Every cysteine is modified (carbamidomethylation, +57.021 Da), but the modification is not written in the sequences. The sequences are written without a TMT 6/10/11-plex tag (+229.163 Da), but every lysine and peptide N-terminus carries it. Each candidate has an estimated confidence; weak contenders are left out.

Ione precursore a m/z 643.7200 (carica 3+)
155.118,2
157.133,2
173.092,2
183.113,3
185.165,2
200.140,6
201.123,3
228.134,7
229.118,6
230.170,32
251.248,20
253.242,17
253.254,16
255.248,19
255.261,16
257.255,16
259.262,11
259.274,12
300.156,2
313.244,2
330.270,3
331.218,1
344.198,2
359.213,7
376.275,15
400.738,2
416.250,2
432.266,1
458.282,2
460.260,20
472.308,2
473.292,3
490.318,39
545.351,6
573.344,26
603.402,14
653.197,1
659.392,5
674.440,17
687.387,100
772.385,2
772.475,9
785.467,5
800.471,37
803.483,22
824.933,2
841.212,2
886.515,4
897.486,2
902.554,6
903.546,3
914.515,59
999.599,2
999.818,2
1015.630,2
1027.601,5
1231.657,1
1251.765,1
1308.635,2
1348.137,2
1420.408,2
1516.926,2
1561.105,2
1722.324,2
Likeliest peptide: ETLNINIVEALNK, probability 99%
Mods: only the fixed ones; Monoisotopic mass: 1928.1348 Da; Cleavages seen: 12 of 12; Order taken from the database: none
Fragment ions:
ion	m/z
internal LN-CO	200.140
internal VE-CO	201.123
internal LN	228.134
internal VE	229.118
intact tag	230.170
internal VEA	300.156
a1	331.218
b1	359.213
y1	376.275
a2	432.266
b2	460.260
y2-H2O	472.308
y2-NH3	473.292
y2	490.318
a3	545.351
b3	573.344
y3	603.402
a4	659.392
y4	674.440
b4	687.387
a5	772.475
y5-H2O	785.467
b5	800.471
y5	803.483
a6	886.515
b6-NH3	897.486
y6	902.554
b6	914.515
a7	999.599
y7	1015.630
b7	1027.601

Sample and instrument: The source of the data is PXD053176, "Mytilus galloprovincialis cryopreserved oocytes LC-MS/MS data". This one is from Mytilus galloprovincialis. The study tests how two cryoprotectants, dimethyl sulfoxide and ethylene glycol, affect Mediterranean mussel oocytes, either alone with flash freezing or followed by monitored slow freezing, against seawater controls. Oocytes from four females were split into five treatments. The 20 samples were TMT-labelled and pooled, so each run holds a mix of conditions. Sample details: material: oocytes; multiplexed conditions: seawater control, DMSO 1.5 M, ethylene glycol 1.5 M, each cryoprotectant with flash freezing or monitored slow freezing; fraction: 6. Protease for the digest: trypsin. Measured on LTQ Orbitrap Elite.